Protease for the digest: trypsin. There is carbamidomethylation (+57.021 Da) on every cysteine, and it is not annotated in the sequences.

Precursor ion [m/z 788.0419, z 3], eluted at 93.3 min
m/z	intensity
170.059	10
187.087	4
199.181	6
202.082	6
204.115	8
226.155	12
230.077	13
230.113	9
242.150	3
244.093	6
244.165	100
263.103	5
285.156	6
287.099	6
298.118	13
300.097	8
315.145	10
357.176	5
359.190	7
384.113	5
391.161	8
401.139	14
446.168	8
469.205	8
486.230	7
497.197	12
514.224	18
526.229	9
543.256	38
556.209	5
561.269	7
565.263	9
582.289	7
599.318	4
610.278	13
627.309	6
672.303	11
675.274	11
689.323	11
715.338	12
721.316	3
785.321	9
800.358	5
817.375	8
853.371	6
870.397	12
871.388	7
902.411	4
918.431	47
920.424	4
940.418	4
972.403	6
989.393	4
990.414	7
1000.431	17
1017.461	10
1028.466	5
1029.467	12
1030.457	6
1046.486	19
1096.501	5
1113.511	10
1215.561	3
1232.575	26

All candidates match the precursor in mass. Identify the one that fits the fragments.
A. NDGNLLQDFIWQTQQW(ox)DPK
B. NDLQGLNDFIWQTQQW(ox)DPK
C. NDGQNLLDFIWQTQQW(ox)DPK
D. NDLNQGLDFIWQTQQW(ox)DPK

Candidate A: NDGNLLQDFIWQTQQW(ox)DPK.

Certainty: very likely
Marked peaks:
202.082  a2+
226.155  y2-H2O+
230.077  b2+
230.113  internal QT
242.150  internal LQ
244.093  internal QD
244.165  y2+
263.103  internal DF
285.156  internal GNL
287.099  b3+
315.145  internal WQ
357.176  internal LQD
359.190  y3+
384.113  b4-NH3+
391.161  internal QDF
401.139  b4+
446.168  internal QW(ox)D
486.230  a5+
497.197  b5-NH3+
514.224  b5+
543.256  y4-H2O+
561.269  y4+
599.318  a6+
610.278  b6-NH3+
627.309  b6+
672.303  y5-NH3+
689.323  y5+
800.358  y6-NH3+
817.375  y6+
853.371  b8-NH3+
870.397  b8+
918.431  y7+
1000.431  b9-NH3+
1017.461  b9+
1028.466  y8-H2O+
1029.467  y8-NH3+
1046.486  y8+
1113.511  b10-NH3+
1215.561  y9-NH3+
1232.575  y9+